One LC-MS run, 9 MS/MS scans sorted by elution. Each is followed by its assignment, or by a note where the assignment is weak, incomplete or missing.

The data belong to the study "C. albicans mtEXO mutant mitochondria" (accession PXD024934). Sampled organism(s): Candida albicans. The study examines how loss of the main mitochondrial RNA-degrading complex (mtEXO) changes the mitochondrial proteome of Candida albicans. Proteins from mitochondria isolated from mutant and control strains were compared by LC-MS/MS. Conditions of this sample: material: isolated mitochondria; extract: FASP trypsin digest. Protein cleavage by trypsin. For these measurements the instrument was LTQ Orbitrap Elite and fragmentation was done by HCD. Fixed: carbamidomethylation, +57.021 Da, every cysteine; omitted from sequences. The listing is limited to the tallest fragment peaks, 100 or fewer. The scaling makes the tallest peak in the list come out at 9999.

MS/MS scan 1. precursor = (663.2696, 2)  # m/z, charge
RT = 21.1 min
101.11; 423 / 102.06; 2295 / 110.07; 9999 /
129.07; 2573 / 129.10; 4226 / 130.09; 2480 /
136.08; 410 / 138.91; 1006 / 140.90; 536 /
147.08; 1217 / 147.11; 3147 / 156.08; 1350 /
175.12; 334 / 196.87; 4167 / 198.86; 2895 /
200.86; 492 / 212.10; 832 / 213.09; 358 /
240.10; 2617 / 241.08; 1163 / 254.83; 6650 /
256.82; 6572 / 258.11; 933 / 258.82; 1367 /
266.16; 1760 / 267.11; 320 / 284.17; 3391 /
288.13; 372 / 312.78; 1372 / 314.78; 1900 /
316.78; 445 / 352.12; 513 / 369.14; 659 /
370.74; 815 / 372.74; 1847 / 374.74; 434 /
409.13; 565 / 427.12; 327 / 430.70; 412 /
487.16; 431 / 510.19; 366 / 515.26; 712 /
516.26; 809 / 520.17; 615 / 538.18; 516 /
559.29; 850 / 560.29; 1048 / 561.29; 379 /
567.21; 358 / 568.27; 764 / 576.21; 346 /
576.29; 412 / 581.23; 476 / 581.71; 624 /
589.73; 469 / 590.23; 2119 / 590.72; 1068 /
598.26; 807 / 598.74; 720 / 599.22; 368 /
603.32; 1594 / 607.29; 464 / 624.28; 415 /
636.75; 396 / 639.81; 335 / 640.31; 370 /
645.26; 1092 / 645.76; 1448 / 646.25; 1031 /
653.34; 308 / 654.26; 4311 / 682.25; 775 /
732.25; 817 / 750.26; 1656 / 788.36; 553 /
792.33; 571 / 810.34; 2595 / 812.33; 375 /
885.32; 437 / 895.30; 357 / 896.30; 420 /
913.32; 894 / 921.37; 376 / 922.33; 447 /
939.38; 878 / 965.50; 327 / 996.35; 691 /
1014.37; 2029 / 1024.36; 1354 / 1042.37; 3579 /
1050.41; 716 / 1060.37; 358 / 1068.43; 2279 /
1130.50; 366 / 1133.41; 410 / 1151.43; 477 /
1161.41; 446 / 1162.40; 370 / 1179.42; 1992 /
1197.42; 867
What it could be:
1. EQEEPDYEHK + a sodium ion in place of a proton (+21.982 Da) (site open), 0.90
Ion assignments:
- y1, 147.11
- y2, 284.17
- y6, 788.36
- y7, 939.38
- y8, 1068.43
- y9(2+), 598.74
- b2, 258.11
- b4, 538.18
- b6, 750.26
- b7, 913.32
- b8, 1042.37
- b9, 1179.42
- y1-H2O, 129.10
- y1-NH3, 130.09
- y2-H2O, 266.16
- y7-H2O, 921.37
- y8-H2O, 1050.41
- y9-H2O(2+), 589.73
- y9-NH3(2+), 590.23
- b2-H2O, 240.10
- b2-NH3, 241.08
- b3-H2O, 369.14
- b4-H2O, 520.17
- b6-H2O, 732.25
- b7-H2O, 895.30
- b7-NH3, 896.30
- b8-H2O, 1024.36
- b9-H2O, 1161.41
- b9-NH3, 1162.40
- a1, 102.06
- a4, 510.19
- a7, 885.32
- a8, 1014.37
- a9, 1151.43
- precursor-H2O(2+), 654.26
- internal-PD, 213.09
- internal-EH, 267.11
- internal-QEE(+21.98), 409.13
- imm K, 101.11
- imm H, 110.07
- imm Y, 136.08

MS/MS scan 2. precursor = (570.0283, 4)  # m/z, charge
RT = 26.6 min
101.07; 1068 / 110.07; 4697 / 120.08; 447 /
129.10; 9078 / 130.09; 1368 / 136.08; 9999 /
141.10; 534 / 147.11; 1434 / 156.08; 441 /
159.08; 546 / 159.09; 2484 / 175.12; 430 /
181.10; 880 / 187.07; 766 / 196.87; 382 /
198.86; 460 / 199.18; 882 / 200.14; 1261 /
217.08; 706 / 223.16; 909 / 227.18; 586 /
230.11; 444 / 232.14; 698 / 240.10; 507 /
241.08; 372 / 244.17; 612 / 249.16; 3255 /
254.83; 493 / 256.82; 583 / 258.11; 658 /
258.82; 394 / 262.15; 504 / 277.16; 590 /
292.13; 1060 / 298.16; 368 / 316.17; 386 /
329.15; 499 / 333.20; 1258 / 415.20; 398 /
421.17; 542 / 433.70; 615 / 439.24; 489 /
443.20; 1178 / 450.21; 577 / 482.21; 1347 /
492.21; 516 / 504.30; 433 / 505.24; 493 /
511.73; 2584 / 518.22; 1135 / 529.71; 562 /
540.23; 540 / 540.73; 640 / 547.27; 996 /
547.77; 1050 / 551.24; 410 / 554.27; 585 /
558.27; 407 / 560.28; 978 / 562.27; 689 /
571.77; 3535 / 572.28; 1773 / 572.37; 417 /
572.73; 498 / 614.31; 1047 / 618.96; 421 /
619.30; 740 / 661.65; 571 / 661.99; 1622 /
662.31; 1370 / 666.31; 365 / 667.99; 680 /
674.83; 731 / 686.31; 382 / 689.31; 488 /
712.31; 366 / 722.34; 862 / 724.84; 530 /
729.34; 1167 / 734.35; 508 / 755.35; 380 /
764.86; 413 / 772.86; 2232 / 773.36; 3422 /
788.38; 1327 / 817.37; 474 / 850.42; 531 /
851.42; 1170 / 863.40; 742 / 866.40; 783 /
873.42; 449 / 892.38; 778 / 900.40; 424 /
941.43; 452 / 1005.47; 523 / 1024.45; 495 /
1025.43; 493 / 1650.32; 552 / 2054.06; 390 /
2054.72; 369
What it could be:
1. IYQEAKPATQSGHHN(+0.98)GSHWK, 0.85
2. other, 0.15
Modifications: deamidation on N15 | Share of listed intensity explained: 46% | Cleavages seen: 8 of 19
Ion assignments:
- y1, 147.11
- y2, 333.20
- y5, 614.31
- y6, 729.34
- y7, 866.40
- y7(2+), 433.70
- y14(2+), 772.86
- y15(3+), 558.27
- b2, 277.16
- y1-H2O, 129.10
- y1-NH3, 130.09
- y2-NH3, 316.17
- y6-NH3, 712.31
- a2, 249.16
- internal-QEA, 329.15
- internal-YQE, 421.17
- internal-YQEA, 492.21
- imm Q, 101.07
- imm H, 110.07
- imm Y, 136.08
- imm W, 159.09
- y14(2+) iso1, 773.36

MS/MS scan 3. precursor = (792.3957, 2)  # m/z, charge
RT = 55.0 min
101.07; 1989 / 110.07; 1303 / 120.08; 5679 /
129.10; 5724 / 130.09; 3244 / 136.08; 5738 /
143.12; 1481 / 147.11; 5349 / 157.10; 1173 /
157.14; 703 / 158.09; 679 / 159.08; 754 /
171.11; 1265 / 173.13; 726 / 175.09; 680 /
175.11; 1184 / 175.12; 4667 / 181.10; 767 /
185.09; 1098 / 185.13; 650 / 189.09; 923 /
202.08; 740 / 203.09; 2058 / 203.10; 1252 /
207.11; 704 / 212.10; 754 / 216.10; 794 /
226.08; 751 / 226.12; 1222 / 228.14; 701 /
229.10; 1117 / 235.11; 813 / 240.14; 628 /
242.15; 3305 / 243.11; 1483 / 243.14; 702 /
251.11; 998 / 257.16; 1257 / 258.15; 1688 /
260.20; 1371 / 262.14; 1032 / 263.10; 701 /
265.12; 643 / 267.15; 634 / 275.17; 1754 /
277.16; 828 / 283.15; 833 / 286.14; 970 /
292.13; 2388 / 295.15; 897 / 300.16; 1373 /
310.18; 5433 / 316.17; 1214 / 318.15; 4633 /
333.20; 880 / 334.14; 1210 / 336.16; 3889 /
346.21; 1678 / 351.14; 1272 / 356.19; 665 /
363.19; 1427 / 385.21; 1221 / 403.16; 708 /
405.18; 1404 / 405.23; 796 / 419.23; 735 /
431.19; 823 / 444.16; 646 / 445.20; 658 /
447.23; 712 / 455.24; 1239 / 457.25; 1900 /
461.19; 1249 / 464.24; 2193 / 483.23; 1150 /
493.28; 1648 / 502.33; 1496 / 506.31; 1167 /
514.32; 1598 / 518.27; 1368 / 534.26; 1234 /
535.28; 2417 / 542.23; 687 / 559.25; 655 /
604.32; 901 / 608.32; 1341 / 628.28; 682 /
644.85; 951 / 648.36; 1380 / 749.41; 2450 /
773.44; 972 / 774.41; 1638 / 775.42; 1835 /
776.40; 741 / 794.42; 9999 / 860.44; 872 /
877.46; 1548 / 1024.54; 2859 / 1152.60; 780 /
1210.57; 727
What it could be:
1. TTNNQFQTLATTDK via the M+1 peak, 0.99
Modifications: none | Share of listed intensity explained: 28% | Cleavages seen: 11 of 13
Ion assignments:
- y1, 147.11
- y2, 262.14
- y3, 363.19
- y4, 464.24
- y5, 535.28
- y6, 648.36
- y7, 749.41
- y8, 877.46
- y9, 1024.54
- y10, 1152.60
- b2, 203.10
- b4, 431.19
- b5, 559.25
- y1-H2O, 129.10
- y1-NH3, 130.09
- y8-NH3, 860.44
- b2-H2O, 185.09
- b5-NH3, 542.23
- a2, 175.11
- imm Q, 101.07
- imm F, 120.08

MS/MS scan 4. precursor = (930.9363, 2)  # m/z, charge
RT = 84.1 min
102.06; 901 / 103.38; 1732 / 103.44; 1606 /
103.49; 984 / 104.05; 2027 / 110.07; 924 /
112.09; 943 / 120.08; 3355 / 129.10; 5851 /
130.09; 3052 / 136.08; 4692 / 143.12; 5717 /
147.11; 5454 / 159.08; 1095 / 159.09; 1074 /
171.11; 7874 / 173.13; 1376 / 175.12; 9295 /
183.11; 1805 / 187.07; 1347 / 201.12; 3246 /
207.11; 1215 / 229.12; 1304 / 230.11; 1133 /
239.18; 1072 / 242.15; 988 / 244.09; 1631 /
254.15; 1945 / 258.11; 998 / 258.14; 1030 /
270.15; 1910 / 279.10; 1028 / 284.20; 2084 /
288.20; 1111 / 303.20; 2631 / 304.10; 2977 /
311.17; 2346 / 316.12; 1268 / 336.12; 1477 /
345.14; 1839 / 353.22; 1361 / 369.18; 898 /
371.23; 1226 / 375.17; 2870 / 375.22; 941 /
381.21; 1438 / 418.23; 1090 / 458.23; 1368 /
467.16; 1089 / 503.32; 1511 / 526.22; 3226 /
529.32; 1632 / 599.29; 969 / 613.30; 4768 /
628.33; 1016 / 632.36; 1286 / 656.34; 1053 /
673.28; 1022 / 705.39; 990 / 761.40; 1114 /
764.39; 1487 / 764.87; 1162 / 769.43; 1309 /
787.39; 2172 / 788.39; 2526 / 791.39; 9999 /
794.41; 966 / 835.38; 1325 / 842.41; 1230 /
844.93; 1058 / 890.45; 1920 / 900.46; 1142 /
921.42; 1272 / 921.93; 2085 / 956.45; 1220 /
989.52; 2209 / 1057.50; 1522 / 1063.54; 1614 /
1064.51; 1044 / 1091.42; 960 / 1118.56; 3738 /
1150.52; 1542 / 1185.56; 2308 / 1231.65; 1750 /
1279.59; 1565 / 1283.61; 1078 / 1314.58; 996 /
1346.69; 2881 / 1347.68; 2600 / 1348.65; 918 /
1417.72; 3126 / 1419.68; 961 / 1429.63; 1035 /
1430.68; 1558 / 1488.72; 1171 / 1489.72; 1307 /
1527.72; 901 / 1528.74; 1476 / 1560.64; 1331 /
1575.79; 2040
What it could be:
1. SGSTPFGYYAYHGPSIR via the M+1 peak, 0.50
2. other, 0.50
Ion assignments:
- y1, 175.12
- y2, 288.20
- y5, 529.32
- y8, 900.46
- y9, 1063.54
- y11, 1283.61
- y12, 1430.68
- y13, 1527.72
- precursor-H2O(2+), 921.42
- precursor-NH3(2+), 921.93
- imm H, 110.07
- imm R-NH3, 112.09
- imm F, 120.08
- imm Y, 136.08

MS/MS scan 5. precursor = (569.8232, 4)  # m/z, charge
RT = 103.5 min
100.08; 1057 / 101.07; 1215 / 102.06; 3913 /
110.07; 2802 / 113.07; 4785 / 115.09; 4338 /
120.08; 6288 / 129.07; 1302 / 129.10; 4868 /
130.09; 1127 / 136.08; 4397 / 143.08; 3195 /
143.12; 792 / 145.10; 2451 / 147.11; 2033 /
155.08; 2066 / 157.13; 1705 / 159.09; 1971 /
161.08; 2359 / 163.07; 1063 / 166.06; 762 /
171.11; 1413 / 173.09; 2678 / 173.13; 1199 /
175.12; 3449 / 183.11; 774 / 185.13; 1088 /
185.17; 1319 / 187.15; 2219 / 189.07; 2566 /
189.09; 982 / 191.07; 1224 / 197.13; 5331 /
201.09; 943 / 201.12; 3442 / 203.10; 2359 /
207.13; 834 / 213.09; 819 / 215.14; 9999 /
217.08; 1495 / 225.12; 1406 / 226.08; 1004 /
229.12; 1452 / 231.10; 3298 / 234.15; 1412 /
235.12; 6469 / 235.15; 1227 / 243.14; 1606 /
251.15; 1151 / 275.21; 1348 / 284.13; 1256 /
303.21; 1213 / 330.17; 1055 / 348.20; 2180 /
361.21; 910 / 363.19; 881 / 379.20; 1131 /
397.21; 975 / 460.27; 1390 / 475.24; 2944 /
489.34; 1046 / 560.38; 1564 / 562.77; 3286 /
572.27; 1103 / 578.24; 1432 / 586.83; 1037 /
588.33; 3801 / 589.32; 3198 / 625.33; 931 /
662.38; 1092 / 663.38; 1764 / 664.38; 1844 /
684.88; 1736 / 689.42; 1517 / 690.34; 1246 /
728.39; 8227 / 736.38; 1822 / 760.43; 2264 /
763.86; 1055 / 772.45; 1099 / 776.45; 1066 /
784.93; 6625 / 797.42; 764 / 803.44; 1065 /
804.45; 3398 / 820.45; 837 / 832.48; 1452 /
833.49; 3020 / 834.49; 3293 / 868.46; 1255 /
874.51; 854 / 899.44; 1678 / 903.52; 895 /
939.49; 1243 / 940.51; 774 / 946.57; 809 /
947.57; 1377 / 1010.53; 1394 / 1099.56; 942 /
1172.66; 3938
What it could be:
1. ELATEVLPHLPTAVDEATLKK via the M+1 peak, 0.99
Modifications: none | Share of listed intensity explained: 23% | Cleavages seen: 10 of 20
Ion assignments:
- y1, 147.11
- y2, 275.21
- y4, 489.34
- y5, 560.38
- y6, 689.42
- y7, 804.45
- y8, 903.52
- y11, 1172.66
- y11(2+), 586.83
- y14(2+), 760.43
- b2, 243.14
- y1-H2O, 129.10
- y1-NH3, 130.09
- b2-H2O, 225.12
- b4-H2O, 397.21
- a1, 102.06
- a2, 215.14
- internal-TEV, 330.17
- internal-LPH, 348.20
- imm H, 110.07

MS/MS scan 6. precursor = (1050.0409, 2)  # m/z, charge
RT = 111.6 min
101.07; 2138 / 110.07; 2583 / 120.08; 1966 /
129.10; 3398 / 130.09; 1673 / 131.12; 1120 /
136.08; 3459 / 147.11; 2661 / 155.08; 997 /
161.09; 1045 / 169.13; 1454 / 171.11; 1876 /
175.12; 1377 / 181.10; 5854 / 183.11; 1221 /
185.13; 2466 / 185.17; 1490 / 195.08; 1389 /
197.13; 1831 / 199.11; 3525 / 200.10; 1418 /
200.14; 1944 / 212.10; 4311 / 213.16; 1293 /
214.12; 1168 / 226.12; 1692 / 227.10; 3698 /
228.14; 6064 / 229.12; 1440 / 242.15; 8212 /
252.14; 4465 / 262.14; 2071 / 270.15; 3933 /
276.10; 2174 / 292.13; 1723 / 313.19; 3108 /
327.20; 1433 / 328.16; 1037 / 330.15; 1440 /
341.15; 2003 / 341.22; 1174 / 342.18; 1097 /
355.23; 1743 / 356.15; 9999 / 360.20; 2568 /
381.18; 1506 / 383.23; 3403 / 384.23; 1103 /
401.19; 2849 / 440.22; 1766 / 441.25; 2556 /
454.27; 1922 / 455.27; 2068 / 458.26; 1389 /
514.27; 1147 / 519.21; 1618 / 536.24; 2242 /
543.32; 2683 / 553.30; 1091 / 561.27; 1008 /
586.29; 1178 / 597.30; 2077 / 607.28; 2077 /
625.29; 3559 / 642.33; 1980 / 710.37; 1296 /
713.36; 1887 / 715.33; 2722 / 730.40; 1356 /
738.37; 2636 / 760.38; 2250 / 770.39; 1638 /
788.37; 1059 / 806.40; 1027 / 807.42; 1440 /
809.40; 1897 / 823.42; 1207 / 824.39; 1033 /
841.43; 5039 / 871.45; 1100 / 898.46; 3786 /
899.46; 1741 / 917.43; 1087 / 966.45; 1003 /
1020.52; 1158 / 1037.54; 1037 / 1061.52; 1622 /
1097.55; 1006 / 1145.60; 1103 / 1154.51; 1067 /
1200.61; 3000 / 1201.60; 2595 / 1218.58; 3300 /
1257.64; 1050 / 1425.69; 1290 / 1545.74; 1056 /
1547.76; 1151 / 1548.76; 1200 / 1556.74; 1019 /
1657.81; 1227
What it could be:
1. LQAQPTMAPVYPEEPTALAA via the M+1 peak, 0.90
Modifications: none | Share of listed intensity explained: 41% | Cleavages seen: 9 of 19
Ion assignments:
- y2, 161.09
- y6, 543.32
- y9, 898.46
- y10, 1061.52
- y12, 1257.64
- y16, 1657.81
- b2, 242.15
- b3, 313.19
- b4, 441.25
- b7, 770.39
- b8, 841.43
- b10, 1037.54
- b11, 1200.61
- y4-H2O, 327.20
- b8-H2O, 823.42
- b8-NH3, 824.39
- b10-NH3, 1020.52
- internal-PTA-H2O, 252.14
- internal-PTA, 270.15
- internal-QAQ, 328.16
- internal-PTM, 330.15
- internal-PEE, 356.15
- internal-PVY, 360.20
- internal-PTAL, 383.23
- internal-PTMA, 401.19
- internal-PTALA, 454.27
- internal-YPEE, 519.21
- internal-PVYPE, 586.29
- internal-PEEPTA, 625.29
- internal-PVYPEE, 715.33
- imm Q, 101.07
- imm Y, 136.08

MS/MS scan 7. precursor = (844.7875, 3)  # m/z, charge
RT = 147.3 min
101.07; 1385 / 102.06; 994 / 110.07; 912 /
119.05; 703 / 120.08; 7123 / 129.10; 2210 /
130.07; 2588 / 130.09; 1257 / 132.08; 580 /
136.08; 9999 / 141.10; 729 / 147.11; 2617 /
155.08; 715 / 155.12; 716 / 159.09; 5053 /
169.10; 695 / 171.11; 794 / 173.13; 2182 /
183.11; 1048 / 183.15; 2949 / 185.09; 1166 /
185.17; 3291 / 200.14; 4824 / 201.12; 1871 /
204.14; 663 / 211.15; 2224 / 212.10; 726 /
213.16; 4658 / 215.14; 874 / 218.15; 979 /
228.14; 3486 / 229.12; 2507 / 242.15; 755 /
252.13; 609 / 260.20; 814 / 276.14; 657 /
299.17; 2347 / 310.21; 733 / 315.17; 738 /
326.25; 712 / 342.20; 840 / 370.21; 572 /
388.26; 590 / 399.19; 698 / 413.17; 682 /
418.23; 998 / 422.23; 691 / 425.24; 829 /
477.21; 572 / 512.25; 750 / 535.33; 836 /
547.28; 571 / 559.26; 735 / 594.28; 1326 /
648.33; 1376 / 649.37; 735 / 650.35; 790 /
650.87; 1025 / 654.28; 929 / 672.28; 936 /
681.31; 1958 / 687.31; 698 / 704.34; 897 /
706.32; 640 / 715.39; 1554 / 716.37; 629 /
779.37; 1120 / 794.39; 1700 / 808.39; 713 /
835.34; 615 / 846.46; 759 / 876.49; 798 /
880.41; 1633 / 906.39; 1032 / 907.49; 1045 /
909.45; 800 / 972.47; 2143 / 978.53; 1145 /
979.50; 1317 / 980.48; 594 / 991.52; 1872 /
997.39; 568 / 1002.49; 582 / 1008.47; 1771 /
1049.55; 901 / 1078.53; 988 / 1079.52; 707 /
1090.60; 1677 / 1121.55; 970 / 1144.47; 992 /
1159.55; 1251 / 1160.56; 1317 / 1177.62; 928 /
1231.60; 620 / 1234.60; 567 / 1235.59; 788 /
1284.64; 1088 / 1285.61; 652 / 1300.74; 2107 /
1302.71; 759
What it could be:
1. VIIPTAEGSEYAPLVDNLNFQLK via the M+1 peak, 0.99
Modifications: none | Share of listed intensity explained: 35% | Cleavages seen: 11 of 22
Ion assignments:
- y1, 147.11
- y2, 260.20
- y3, 388.26
- y4, 535.33
- y5, 649.37
- y7, 876.49
- y8, 991.52
- y9, 1090.60
- y11, 1300.74
- y11(2+), 650.87
- b2, 213.16
- b3, 326.25
- y1-H2O, 129.10
- y1-NH3, 130.09
- b10-H2O, 979.50
- a2, 185.17
- internal-PLV, 310.21
- internal-PTAE, 399.19
- internal-PLVD, 425.24
- imm Q, 101.07
- imm E, 102.06
- imm F, 120.08
- imm Y, 136.08

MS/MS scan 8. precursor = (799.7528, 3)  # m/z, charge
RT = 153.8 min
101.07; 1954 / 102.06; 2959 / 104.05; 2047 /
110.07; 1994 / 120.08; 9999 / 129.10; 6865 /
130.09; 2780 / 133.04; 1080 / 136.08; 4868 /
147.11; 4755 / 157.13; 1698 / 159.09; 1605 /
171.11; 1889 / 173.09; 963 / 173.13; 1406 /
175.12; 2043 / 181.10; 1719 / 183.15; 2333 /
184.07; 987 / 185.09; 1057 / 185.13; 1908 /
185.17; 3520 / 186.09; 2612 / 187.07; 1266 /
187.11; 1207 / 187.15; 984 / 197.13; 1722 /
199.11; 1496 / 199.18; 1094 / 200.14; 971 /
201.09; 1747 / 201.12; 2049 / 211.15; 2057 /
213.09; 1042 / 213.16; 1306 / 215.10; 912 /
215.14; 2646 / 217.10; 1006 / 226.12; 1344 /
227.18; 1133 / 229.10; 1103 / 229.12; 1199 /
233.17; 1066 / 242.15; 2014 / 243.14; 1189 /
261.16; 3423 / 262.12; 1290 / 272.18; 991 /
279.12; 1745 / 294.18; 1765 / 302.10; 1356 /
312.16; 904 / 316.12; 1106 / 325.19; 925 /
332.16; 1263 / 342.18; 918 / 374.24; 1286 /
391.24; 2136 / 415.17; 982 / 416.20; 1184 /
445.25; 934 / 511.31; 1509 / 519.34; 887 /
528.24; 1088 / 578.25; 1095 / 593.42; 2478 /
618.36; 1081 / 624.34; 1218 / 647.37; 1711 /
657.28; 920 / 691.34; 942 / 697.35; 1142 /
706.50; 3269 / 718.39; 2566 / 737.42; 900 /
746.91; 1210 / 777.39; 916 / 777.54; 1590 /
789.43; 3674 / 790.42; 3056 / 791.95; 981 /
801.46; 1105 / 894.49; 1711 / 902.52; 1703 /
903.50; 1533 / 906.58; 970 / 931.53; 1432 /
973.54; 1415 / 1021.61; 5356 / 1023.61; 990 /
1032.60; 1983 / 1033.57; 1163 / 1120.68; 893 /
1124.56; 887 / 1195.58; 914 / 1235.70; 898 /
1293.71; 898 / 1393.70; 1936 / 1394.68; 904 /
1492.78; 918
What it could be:
1. LVGDEYLLVPTAEEEITNYVK via the M+2 peak, 0.90
Modifications: none | Share of listed intensity explained: 24% | Cleavages seen: 9 of 20
Ion assignments:
- y1, 147.11
- y5, 624.34
- y6, 737.42
- y9, 1124.56
- y10, 1195.58
- y12, 1393.70
- y12(2+), 697.35
- y13, 1492.78
- b2, 213.16
- b7, 790.42
- b8, 903.50
- y1-H2O, 129.10
- y1-NH3, 130.09
- y3-H2O, 391.24
- a2, 185.17
- imm E, 102.06
- imm Y, 136.08

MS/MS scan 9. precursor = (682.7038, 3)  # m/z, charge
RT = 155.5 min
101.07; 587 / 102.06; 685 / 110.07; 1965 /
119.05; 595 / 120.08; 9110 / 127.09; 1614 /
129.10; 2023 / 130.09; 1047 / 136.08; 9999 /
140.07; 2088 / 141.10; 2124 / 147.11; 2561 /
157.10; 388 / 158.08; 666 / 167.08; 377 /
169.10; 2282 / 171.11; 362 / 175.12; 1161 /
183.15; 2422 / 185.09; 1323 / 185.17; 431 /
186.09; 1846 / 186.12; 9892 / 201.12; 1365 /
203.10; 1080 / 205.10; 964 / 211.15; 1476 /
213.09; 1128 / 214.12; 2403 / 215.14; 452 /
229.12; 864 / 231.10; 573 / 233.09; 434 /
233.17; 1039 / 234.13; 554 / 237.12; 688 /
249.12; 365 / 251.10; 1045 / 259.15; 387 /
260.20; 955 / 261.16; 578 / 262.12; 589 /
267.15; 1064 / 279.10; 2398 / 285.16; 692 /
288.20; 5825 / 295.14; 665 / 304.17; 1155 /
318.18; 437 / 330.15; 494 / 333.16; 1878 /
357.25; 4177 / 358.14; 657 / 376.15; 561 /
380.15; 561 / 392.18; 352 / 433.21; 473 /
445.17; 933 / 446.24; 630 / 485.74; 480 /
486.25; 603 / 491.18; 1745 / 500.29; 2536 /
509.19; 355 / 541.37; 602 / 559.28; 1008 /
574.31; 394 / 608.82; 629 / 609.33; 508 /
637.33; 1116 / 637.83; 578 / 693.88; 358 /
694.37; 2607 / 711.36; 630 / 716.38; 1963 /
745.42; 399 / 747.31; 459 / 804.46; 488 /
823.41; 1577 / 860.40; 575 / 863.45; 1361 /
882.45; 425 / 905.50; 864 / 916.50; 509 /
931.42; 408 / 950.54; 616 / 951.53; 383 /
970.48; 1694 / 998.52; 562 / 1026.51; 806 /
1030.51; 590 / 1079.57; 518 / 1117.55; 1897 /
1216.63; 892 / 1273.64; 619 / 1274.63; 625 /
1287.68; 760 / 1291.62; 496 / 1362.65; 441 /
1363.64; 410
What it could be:
1. NVANFIVAHEFFDALPIK via the M+1 peak, 0.99
Modifications: none | Share of listed intensity explained: 34% | Cleavages seen: 11 of 17
Ion assignments:
- y1, 147.11
- y2, 260.20
- y3, 357.25
- y5, 541.37
- y8, 950.54
- y9, 1079.57
- y10, 1216.63
- y10(2+), 608.82
- y11, 1287.68
- y12(2+), 693.88
- y16(2+), 916.50
- b2, 214.12
- b3, 285.16
- y1-H2O, 129.10
- y1-NH3, 130.09
- b3-H2O, 267.15
- a2, 186.12
- internal-ANF, 333.16
- internal-ANFI, 446.24
- imm E, 102.06
- imm H, 110.07
- imm F, 120.08